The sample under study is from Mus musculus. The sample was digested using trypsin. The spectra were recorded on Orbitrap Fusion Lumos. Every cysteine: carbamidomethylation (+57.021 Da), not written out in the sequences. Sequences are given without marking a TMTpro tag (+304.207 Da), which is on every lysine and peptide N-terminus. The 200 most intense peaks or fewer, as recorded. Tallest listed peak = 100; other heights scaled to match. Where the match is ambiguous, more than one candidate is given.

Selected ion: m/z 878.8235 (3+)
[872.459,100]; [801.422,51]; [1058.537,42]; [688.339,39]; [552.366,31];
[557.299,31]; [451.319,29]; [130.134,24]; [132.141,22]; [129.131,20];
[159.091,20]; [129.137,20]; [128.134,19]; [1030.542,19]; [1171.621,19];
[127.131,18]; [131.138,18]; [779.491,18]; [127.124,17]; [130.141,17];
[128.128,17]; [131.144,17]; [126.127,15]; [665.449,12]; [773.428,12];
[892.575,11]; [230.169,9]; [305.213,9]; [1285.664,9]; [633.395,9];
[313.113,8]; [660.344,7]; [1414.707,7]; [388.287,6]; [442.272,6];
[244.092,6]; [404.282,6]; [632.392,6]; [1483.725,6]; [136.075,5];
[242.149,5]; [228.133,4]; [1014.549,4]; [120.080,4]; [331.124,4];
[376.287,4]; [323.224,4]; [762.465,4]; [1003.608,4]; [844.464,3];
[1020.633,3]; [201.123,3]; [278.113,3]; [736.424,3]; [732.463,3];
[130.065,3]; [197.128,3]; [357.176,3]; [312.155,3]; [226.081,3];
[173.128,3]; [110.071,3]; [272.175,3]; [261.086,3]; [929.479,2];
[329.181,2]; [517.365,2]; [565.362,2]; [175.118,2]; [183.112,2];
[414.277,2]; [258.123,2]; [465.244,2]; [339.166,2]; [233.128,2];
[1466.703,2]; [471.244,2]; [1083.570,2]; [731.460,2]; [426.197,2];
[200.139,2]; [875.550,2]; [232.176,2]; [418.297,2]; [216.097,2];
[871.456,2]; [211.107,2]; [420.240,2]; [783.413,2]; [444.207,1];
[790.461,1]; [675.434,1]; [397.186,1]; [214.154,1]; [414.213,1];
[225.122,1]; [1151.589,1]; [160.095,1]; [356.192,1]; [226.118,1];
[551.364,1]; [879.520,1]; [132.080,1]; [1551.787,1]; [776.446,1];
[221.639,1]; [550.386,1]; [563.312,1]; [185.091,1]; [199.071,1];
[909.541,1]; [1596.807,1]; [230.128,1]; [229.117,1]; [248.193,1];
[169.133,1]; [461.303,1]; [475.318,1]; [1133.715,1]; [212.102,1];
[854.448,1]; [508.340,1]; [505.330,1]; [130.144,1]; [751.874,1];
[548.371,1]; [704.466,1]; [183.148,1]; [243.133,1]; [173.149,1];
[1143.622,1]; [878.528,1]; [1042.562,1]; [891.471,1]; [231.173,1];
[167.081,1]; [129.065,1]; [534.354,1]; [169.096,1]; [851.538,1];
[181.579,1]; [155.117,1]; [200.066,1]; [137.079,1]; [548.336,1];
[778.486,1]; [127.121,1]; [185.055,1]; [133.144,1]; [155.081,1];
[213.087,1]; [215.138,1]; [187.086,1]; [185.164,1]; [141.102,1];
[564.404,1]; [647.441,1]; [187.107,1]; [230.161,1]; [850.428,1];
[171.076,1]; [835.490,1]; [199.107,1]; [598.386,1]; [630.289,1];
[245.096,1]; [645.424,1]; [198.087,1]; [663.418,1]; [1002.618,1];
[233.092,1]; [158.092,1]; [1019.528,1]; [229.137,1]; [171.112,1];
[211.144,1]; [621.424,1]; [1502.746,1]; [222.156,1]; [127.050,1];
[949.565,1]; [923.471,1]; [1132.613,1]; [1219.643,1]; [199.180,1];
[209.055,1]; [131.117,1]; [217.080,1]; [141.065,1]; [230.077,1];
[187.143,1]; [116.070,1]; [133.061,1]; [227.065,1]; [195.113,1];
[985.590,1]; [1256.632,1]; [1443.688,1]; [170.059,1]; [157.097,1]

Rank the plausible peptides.
HDMLAWINESLQLNLTK
ID confidence: near certain
Not ruled out: n/a

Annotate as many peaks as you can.
872.459: b5; 801.422: b4; 1058.537: b6; 688.339: b3; 552.366: y2; 557.299: b2; 451.319: y1; 130.134: reporter; 132.141: reporter; 129.131: reporter; 159.091: W immonium; 129.137: reporter; 128.134: reporter; 1030.542: a6; 1171.621: b7; 127.131: reporter; 131.138: reporter; 779.491: y4; 127.124: reporter; 130.141: reporter; 128.128: reporter; 131.144: reporter; 126.127: reporter; 665.449: y3; 773.428: a4; 892.575: y5; 305.213: intact tag; 1285.664: b8; 313.113: int. NES-H2O; 660.344: a3; 1414.707: b9; 442.272: b1; 244.092: int. NE; 1483.725: b10-H2O; 242.149: int. LQ; 228.133: int. IN; 331.124: int. NES; 762.465: y4-NH3; 1003.608: y6-NH3; 844.464: a5; 1020.633: y6; 201.123: int. SL; 197.128: int. LT-H2O; 357.176: int. INE; 226.081: int. NE-H2O; 173.128: int. SL-CO; 110.071: H immonium; 329.181: int. SLQ; 183.112: int. SL-H2O; 414.277: a1; 258.123: int. AW; 339.166: int. INE-H2O; 1083.570: b16-H2O²⁺; 200.139: int. IN-CO; 875.550: y5-NH3; 216.097: int. NE-CO; 783.413: b4-H2O; 444.207: int. INES; 214.154: int. LQ-CO; 414.213: int. WIN; 160.095: W immonium isotope; 356.192: int. QLN; 221.639: b1²⁺; 199.071: int. ES-H2O; 1596.807: b11-H2O; 230.128: int. AW-CO; 1133.715: y7; 854.448: b5-H2O; 130.144: reporter; 1143.622: a7; 534.354: y2-H2O; 127.121: reporter; 133.144: reporter; 215.138: int. LT; 647.441: y3-H2O; 245.096: int. NE isotope; 1002.618: y6-H2O; 229.137: int. IN isotope; 217.080: int. ES; 187.143: int. LT-CO

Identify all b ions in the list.
b1, b2, b3, b4, b5, b6, b7, b8 and b9.

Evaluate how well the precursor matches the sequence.
Expected m/z 878.8238; deviation -0.4 ppm.